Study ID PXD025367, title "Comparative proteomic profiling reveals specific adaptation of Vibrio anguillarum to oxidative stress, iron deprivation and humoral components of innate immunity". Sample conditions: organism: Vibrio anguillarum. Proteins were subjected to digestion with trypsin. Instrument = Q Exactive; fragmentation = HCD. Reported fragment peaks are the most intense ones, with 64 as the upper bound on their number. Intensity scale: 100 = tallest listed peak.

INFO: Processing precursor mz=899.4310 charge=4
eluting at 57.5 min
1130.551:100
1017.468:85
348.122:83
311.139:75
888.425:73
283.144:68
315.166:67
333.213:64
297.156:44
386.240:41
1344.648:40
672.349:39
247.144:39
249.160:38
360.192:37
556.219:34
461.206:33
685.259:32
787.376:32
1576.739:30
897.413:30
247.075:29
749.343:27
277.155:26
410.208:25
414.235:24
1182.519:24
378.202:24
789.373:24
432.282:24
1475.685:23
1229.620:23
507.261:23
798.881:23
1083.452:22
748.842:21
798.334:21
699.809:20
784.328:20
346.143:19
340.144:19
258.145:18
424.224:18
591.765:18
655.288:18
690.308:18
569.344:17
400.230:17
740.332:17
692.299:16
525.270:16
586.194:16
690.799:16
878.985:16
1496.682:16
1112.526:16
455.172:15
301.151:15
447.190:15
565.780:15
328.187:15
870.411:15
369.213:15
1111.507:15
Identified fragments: y3 at 333.21 | y4 at 432.28 | y5 at 569.34 | y6 at 672.35 | y8 at 888.43 | y9 at 1017.47 | y10 at 1130.55 | y10^2 at 565.78 | y11 at 1229.62 | y12 at 1344.65 | y13 at 1475.69 | y14 at 1576.74 | b3 at 315.17 | b4 at 414.24 | b7 at 787.38 | b14 at 1496.68 | b14^2 at 748.84 | y8-H2O at 870.41 | b3-H2O at 297.16 | b13-H2O^2 at 690.31 | b13-NH3^2 at 690.80 | b14-NH3^2 at 740.33 | b15-H2O^2 at 789.37 | a4 at 386.24 | int MD at 247.08 | int VF at 247.14 | int YL-CO at 249.16 | int TGV at 258.15 | int YL at 277.16 | int FY-CO at 283.14 | int SNV at 301.15 | int FY at 311.14 | int DVL at 328.19 | int CHV at 340.14 | int MDV at 346.14 | int TMD at 348.12 | int YLT-H2O at 360.19 | int YLT at 378.20 | int VFY at 410.21 | int FYL at 424.22 | int TMDV at 447.19 | int MEHG at 455.17 | int LTMD at 461.21 | int FYLT at 525.27 | b14^2 M+1 at 749.34
Candidate peptides: {"LSNVNQMEHGETGVVFYLTMDVLETDCHVVSK": "very likely, 90%"}
Calculated monoisotopic mass: 3593.6840 Da
Backbone bonds with an ion: 15 of 31
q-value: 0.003
Observed mass: 3593.695 Da
Stretches of unproven order: L1-N3, N5-M7, E8-V14, V15-L18, T25-D26, V30-K32